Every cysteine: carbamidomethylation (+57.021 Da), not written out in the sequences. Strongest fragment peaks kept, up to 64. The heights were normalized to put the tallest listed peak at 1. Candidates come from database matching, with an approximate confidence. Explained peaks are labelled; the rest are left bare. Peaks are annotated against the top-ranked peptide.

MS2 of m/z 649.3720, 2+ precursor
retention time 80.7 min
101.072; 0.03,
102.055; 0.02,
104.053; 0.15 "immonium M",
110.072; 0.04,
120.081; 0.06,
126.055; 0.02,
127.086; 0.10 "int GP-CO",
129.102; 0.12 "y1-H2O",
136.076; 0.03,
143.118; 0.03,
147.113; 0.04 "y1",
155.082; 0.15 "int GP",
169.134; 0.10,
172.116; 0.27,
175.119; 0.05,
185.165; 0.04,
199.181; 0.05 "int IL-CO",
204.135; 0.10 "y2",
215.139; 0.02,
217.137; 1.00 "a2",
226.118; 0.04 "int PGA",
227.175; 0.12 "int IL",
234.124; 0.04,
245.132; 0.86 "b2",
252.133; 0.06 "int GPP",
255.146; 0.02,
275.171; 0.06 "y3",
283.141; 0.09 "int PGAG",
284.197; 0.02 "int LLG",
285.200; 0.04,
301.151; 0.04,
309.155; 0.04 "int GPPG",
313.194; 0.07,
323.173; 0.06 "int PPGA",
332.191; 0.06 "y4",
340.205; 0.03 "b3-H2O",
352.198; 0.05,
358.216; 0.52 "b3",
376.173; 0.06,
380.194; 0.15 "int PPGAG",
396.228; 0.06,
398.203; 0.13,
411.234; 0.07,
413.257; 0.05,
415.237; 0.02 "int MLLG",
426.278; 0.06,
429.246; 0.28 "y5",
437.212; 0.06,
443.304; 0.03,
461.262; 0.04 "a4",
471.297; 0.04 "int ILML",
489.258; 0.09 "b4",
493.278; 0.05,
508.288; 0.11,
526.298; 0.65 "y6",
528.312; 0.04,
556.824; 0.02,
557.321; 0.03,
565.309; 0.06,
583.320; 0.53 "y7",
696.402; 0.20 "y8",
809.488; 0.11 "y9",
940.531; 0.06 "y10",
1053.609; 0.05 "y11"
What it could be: {"MILMLLGPPGAGK": "99%"}
Mods: none | Elemental formula: C59H104N14O14S2 | Theoretical neutral mass: 1296.7298 Da | Precursor error: -0.3 ppm | Explained intensity: 77% | Bonds covered: 11 of 12 | Measured neutral mass: 1296.729 Da | Order not shown by the fragments: M1-I2

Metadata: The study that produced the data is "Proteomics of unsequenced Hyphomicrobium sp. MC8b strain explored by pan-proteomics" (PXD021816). The sample was sourced from Hyphomicrobium sp. MC8b. Differential label-free shotgun proteomics of the unsequenced dichloromethane-degrading bacterium Hyphomicrobium sp. MC8b grown with dichloromethane or methanol as sole carbon source (five biological replicates each in the study), searched against a pan-proteome database of 13 Hyphomicrobium genomes. The aim was to identify proteins needed for dichloromethane degradation, notably the DcmA dehalogenase. Experimental condition: strain: MC8b; material: cells; medium: mineral minimal medium; time: exponential phase; genome: PRJEB40967. Proteins were cut into peptides with trypsin. Instrument for these spectra: Q Exactive HF.